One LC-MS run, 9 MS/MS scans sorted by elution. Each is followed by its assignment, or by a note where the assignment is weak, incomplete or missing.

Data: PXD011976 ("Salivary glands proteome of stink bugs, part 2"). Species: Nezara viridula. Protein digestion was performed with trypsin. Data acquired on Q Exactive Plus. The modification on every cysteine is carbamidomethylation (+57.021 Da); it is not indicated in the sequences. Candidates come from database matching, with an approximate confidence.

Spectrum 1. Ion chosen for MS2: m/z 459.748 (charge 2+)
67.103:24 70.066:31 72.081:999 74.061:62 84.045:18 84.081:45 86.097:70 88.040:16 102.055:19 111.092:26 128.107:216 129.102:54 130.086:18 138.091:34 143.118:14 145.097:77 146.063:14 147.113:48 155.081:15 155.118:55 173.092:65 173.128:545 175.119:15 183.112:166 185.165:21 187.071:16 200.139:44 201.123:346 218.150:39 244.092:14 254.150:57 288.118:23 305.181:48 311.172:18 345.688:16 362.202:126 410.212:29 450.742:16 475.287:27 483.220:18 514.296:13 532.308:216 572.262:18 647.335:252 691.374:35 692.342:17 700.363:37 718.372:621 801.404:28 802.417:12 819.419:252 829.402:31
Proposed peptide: VTAN[+0.9840]GLGSAK
Probability: 0.99
Alternatives: none
Identified fragments: 72.081 imm(V), 74.061 imm(T), 84.081 imm(K-17), 86.097 imm(L/I), 129.102 y1-18, 130.086 y1-17, 145.097 internal-TA-28, 147.113 y1, 155.081 internal-TA-18, 173.092 internal-TA, 173.128 a2, 183.112 b2-18, 187.071 internal-AN[+0.9840], 200.139 y2-18, 201.123 b2, 218.150 y2, 244.092 internal-AN[+0.9840]G, 254.150 b3-18, 288.118 internal-TAN[+0.9840], 305.181 y3, 362.202 y4, 410.212 y9^2+, 450.742 p-18^2+, 475.287 y5, 514.296 y6-18, 532.308 y6, 647.335 y7, 700.363 y8-18, 718.372 y8, 801.404 y9-18, 819.419 y9

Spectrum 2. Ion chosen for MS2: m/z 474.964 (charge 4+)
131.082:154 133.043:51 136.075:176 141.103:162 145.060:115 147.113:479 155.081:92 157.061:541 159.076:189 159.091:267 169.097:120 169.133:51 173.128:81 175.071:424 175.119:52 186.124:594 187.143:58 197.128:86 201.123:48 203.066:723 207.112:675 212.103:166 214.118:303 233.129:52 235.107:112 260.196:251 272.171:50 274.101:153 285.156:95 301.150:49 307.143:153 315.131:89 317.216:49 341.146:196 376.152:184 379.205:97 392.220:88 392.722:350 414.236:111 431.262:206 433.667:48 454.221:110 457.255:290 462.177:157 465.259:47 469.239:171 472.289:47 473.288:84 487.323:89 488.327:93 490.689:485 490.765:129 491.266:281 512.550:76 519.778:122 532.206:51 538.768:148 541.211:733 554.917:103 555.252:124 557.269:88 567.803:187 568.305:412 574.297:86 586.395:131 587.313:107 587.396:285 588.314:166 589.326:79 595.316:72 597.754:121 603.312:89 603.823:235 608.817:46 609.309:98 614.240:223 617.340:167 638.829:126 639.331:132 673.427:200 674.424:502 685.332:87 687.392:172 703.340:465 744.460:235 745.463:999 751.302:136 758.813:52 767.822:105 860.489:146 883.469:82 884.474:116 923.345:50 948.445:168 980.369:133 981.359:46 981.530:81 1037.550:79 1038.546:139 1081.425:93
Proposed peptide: SFKPNELTGGDHCFCK
Probability: 0.99
Alternatives: none
Identified fragments: 133.043 imm(C(cam)), 147.113 y1, 207.112 a2, 235.107 b2, 307.143 y2, 341.146 internal-PNE, 376.152 y5^2+, 433.667 y6^2+, 462.177 y7^2+, 469.239 internal-KPNE, 490.689 y8^2+, 532.206 y9-18^2+, 541.211 y9^2+, 554.917 y14^3+, 555.252 y14^3+ isotope, 557.269 b5-17, 574.297 b5, 597.754 y10^2+, 614.240 y4, 685.332 b6-18, 703.340 b6, 751.302 y5, 758.813 y13-18^2+, 767.822 y13^2+, 923.345 y7, 980.369 y8, 1081.425 y9

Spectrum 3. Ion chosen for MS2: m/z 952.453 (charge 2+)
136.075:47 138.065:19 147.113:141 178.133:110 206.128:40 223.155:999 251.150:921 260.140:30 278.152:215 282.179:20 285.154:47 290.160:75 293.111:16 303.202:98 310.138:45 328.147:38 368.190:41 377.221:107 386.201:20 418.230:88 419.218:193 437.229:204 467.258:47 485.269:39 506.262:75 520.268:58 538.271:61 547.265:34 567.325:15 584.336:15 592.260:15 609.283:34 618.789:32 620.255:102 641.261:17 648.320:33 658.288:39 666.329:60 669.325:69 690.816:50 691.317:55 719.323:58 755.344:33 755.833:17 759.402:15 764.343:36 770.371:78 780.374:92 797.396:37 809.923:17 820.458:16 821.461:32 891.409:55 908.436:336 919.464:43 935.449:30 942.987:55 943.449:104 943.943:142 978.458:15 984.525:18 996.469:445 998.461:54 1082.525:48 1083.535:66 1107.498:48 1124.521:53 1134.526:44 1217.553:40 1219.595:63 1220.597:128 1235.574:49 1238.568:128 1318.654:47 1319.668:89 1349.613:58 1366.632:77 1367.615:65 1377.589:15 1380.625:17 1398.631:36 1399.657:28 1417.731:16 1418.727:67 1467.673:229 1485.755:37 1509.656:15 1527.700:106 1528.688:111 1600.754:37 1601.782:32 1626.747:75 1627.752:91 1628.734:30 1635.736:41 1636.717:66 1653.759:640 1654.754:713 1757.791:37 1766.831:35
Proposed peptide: HIWTQNQPETYEVMK
Probability: 0.99
Alternatives: none
Identified fragments: 136.075 imm(Y), 147.113 y1, 223.155 a2, 251.150 b2, 260.140 y2-18, 278.152 y2, 293.111 internal-YE, 310.138 internal-PET-18, 328.147 internal-PET, 377.221 y3, 419.218 b3-18, 437.229 b3, 506.262 y4, 520.268 b4-18, 538.271 b4, 609.283 b10-18^2+, 620.255 internal-PETYE, 648.320 b5-18, 666.329 b5, 669.325 y5, 690.816 b11-18^2+, 691.317 b11-17^2+, 719.323 internal-PETYEV, 755.344 b12-18^2+, 755.833 b12-17^2+, 764.343 b12^2+, 770.371 y6, 780.374 b6, 891.409 b7-17, 908.436 b7, 943.449 p-18^2+, 943.943 p-17^2+, 978.458 y8-18, 996.469 y8, 1107.498 y9-17, 1124.521 y9, 1134.526 b9, 1217.553 b10-18, 1235.574 b10, 1238.568 y10, 1349.613 y11-17, 1366.632 y11, 1380.625 b11-18, 1398.631 b11, 1467.673 y12, 1509.656 b12-18, 1527.700 b12, 1626.747 b13, 1627.752 b13 isotope, 1635.736 y13-18, 1636.717 y13-17, 1653.759 y13, 1654.754 y13 isotope, 1757.791 b14, 1766.831 y14

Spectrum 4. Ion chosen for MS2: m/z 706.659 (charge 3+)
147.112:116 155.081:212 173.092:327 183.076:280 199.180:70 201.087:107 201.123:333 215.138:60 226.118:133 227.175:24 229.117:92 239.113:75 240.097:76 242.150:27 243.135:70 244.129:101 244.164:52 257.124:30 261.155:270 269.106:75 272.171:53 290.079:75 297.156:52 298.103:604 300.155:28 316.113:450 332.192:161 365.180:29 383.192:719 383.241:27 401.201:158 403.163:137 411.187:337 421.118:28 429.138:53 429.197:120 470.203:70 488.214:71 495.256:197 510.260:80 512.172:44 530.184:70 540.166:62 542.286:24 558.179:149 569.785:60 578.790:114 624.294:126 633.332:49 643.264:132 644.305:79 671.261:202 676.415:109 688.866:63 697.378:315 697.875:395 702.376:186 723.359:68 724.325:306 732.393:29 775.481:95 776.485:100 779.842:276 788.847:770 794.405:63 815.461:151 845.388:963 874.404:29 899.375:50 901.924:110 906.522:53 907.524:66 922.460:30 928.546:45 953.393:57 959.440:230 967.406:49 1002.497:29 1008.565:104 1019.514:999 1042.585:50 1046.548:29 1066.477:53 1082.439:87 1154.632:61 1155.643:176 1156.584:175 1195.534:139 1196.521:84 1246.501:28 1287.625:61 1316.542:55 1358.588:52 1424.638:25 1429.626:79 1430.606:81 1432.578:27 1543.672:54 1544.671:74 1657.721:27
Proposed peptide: EADIIECMHPQAVEYANK
Probability: 0.99
Alternatives: none
Identified fragments: 147.112 y1, 173.092 a2, 183.076 b2-18, 199.180 internal-II-28, 201.087 b2, 201.123 internal-DI-28, 215.138 internal-IE-28, 226.118 internal-PQ, 227.175 internal-II, 229.117 internal-DI, 243.135 internal-IE, 244.129 y2-17, 261.155 y2, 269.106 internal-MH, 290.079 internal-EC, 297.156 internal-PQA, 298.103 b3-18, 300.155 internal-ADI, 316.113 b3, 332.192 y3, 401.201 a4, 403.163 internal-IEC, 411.187 b4-18, 421.118 internal-ECM, 429.138 internal-CMH, 429.197 b4, 495.256 y4, 510.260 y9^2+, 542.286 b5, 558.179 internal-ECMH, 569.785 y10-18^2+, 578.790 y10^2+, 624.294 y5, 644.305 y11^2+, 723.359 y6, 724.325 y12^2+, 779.842 y13-18^2+, 788.847 y13^2+, 794.405 y7, 845.388 y14^2+, 901.924 y15^2+, 922.460 y8, 959.440 y16^2+, 1019.514 y9, 1429.626 y12-18, 1430.606 y12-17

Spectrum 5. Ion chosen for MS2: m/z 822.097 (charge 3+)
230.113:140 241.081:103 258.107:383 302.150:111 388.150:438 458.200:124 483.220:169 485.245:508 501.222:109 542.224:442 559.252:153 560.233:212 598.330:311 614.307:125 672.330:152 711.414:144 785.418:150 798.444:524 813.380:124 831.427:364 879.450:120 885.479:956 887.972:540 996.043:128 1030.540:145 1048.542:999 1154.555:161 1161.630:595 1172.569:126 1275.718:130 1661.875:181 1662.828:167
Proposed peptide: QEFATILN[+0.9840]GQSLLYSSILGSGHK
Probability: 0.90
Alternatives: none
Identified fragments: 230.113 a2, 241.081 b2-17, 258.107 b2, 388.150 b3-17, 458.200 b4-18, 485.245 y5, 559.252 b5-18, 560.233 b5-17, 598.330 y6, 672.330 b6-18, 711.414 y7, 785.418 b7-18, 798.444 y8, 831.427 y16^2+, 879.450 y17-17^2+, 885.479 y9, 887.972 y17^2+, 1030.540 y20^2+, 1048.542 y10, 1161.630 y11, 1172.569 b11-18

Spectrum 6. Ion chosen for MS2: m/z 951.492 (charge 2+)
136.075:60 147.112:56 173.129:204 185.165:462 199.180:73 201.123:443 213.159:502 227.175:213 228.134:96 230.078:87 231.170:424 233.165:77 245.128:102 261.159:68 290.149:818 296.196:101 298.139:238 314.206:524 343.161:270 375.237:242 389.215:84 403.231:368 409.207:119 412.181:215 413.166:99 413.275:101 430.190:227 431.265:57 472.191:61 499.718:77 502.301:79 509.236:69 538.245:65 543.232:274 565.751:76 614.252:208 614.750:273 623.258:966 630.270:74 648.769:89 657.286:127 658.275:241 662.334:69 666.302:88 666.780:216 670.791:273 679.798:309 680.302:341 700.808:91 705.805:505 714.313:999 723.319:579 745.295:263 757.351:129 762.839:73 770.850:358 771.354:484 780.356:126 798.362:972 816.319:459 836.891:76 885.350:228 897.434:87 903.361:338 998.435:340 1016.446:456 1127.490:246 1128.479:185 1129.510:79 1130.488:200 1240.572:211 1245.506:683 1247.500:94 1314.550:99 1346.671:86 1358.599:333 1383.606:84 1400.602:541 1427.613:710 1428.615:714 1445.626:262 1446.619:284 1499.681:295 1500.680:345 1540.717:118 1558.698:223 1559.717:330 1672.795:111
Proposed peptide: GYNHASDASLNDISILVL
Probability: 0.90
Alternatives: none
Identified fragments: 136.075 imm(Y), 173.129 internal-SL-28, 199.180 internal-IL-28, 201.123 internal-SL, 213.159 y2-18, 227.175 internal-IL, 228.134 internal-LN, 230.078 internal-ND, 231.170 y2, 296.196 internal-ISI-18, 314.206 internal-ISI, 343.161 internal-LND, 413.275 internal-SILV, 430.190 internal-SLND, 472.191 b4, 499.718 b10-18^2+, 543.232 b5, 565.751 b11^2+, 614.252 b12-18^2+, 614.750 b12-17^2+, 623.258 b12^2+, 630.270 b6, 670.791 b13-18^2+, 679.798 b13^2+, 680.302 b13^2+ isotope, 714.313 b14-18^2+, 723.319 b14^2+, 745.295 b7, 770.850 b15-18^2+, 771.354 b15-17^2+, 816.319 b8, 885.350 b9-18, 903.361 b9, 998.435 b10-18, 1016.446 b10, 1130.488 b11, 1245.506 b12, 1358.599 b13, 1427.613 b14-18, 1428.615 b14-17, 1445.626 b14, 1446.619 b14 isotope, 1540.717 b15-18, 1558.698 b15

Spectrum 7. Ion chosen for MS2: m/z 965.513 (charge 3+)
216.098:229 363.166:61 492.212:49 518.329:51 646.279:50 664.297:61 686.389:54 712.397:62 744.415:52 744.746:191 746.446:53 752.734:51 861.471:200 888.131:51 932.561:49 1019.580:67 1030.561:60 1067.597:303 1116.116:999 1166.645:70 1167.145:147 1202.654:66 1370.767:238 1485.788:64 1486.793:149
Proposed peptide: TNFEATPPPILIDN[+0.9840]GLAVLENEKIER
Probability: 0.90
Alternatives: none
Identified fragments: 216.098 b2, 363.166 b3, 492.212 b4, 646.279 b6-18, 664.297 b6, 1030.561 y8, 1067.597 y19^2+, 1116.116 y20^2+, 1166.645 y21^2+, 1167.145 y21^2+ isotope, 1370.767 y12, 1485.788 y13

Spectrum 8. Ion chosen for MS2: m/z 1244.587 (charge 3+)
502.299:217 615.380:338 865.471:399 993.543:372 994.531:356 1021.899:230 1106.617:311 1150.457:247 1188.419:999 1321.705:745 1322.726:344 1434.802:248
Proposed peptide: STN[+0.9840]GGGATSSSSSTTGSTSQPDPIMLSQLQSYLQNIK
Probability: 0.55
Alternatives: something unlisted (prob. 0.45)
Identified fragments: 502.299 y4, 615.380 y5, 865.471 y7, 993.543 y8, 994.531 y17^2+, 1106.617 y9, 1321.705 y11, 1434.802 y12

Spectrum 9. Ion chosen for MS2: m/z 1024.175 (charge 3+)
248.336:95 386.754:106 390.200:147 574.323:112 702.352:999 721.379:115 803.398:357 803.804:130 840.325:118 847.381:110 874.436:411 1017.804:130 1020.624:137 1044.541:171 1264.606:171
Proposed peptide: ELFALFPM[+15.9949]YEDGYLVGYGLATPGTGSAGR selected as M+2
Probability: 0.90
Alternatives: none
Identified fragments: 390.200 b3, 574.323 b5, 702.352 y8, 803.398 y9, 874.436 y10, 1044.541 y12